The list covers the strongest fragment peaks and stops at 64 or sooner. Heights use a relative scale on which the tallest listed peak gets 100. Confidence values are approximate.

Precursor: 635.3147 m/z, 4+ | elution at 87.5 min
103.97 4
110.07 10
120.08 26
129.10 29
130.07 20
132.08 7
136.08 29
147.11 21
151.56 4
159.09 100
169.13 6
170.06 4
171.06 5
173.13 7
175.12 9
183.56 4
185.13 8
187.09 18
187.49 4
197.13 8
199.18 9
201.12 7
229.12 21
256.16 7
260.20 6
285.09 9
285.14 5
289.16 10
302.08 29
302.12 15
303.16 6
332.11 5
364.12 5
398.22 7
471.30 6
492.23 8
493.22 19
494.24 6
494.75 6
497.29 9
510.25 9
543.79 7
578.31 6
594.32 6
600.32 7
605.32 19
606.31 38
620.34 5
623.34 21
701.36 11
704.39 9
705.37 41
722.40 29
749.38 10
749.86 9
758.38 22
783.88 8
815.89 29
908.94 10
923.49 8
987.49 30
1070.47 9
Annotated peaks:
m/z 147.11: y1
m/z 260.20: y2
m/z 620.34: y6
m/z 749.38: y7
m/z 987.49: y9
m/z 543.79: y10^2+
m/z 600.32: y11^2+
m/z 701.36: y13^2+
m/z 758.38: y14^2+
m/z 815.89: y15^2+
m/z 510.25: b4
m/z 623.34: b5
m/z 722.40: b6
m/z 129.10: y1-H2O
m/z 923.49: y9-CH4SO
m/z 749.86: y14-NH3^2+
m/z 492.23: b4-H2O
m/z 493.22: b4-NH3
m/z 605.32: b5-H2O
m/z 606.31: b5-NH3
m/z 303.16: b5-H2O^2+
m/z 704.39: b6-H2O
m/z 705.37: b6-NH3
m/z 173.13: int VT-CO
m/z 201.12: int VT
m/z 229.12: int DL
m/z 285.14: int HF
m/z 398.22: int HFI
m/z 497.29: int HFIV
m/z 110.07: imm(H)
m/z 120.08: imm(F)
m/z 159.09: imm(W)
Sequence: QPHFIVWDNSDLVTHEVM[+15.9949]GGLK (confidence 0.99)
Calculated monoisotopic mass: 2537.2373 Da | Precursor mass error: -3.0 ppm | Matched intensity: 68% | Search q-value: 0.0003 | From protein: Glycerol-3-phosphate dehydrogenase [NAD(+)] GPDHC1, cytosolic (GPDHC1, O22216) | Protein positions: 264-285 | Protein's organism: Arabidopsis thaliana | Neutral mass: 2537.230 Da | Order not shown by the fragments: Q1-F4, S10-D11, T14-H15, V17-G20

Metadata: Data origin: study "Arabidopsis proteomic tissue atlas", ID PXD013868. Taxon: Arabidopsis thaliana. The sample: strain: Columbia-0; genotype: wild type. The protein sample was treated with trypsin for digestion. Spectra were acquired by HCD fragmentation; the instrument was Q Exactive HF.